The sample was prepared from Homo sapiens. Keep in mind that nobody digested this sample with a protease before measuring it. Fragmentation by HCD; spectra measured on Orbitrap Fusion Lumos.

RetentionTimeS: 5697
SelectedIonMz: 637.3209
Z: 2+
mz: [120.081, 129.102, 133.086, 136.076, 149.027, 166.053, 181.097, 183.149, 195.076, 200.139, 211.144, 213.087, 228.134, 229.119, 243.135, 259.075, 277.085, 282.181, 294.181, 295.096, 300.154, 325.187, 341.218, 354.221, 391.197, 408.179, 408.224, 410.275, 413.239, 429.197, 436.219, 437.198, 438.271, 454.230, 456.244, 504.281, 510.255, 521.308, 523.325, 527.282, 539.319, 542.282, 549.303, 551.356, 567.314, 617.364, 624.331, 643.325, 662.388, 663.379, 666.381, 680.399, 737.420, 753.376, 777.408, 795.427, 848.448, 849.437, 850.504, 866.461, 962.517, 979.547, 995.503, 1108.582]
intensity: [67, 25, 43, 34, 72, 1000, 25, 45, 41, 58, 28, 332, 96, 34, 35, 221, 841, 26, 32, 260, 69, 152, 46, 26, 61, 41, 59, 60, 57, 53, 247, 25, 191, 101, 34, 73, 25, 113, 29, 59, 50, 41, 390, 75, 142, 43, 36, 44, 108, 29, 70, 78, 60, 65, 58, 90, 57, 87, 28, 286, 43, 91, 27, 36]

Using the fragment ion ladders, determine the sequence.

The precursor appears at m/z 637.3209 with charge 2+; its neutral mass is 1272.627 Da.

y ions: C-terminus first, starting mass water plus a proton (19.018):
y1 166.053: +147.035 = M(+15.99)
y2 295.096: +129.043 = E
y3 408.179: +113.083 = L/I
Delta mass, final y ion to intact peptide (MH+): 865.46 = residues left unassigned

b ladder (N-terminus first), start = proton (1.007):
b(n) 454.230: +453.223 = residues left unassigned
b(n) 567.314: +113.084 = L/I
b(n) 680.399: +113.085 = L/I
b(n) 795.427: +115.028 = D
b(n) 866.461: +71.034 = A
b(n) 979.547: +113.086 = L/I
b(n) 1108.582: +129.035 = E
Delta mass, final b ion to full peptide (MH+ minus water): 147.04 = M(+15.99)

Reading, N- to C-terminus: <gap 453.223>LLDALEM(ox) (unresolved stretches are given as masses). L stands for leucine or isoleucine, which have the same mass.

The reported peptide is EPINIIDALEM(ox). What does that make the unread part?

453.223 = EPIN (calculated 453.222)
Its calculated mass is 1272.627 Da, and the precursor gives 1272.627.

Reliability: 99%
Fragment matches: y(1) = 166.053; PI-CO internal = 183.149; IN-CO internal = 200.139; PI internal = 211.144; IN internal = 228.134; ID internal = 229.119; LE internal = 243.135; y(2)-H2O = 277.085; y(2) = 295.096; IDA internal = 300.154; PIN internal = 325.187; INI internal = 341.218; y(3) = 408.179; IIDA internal = 413.239; DALE internal = 429.197; b(4)-H2O = 436.219; b(4)-NH3 = 437.198; PINI internal = 438.271; b(4) = 454.230; NIID internal = 456.244; a(5) = 539.319; b(5)-H2O = 549.303; PINII internal = 551.356; b(5) = 567.314; y(6)-CH4SO = 643.325; b(6)-H2O = 662.388; PINIID internal = 666.381; b(6) = 680.399; b(7)-H2O = 777.408; b(7) = 795.427; b(8)-H2O = 848.448; b(8)-NH3 = 849.437; b(8) = 866.461; b(9)-NH3 = 962.517; b(9) = 979.547; b(10) = 1108.582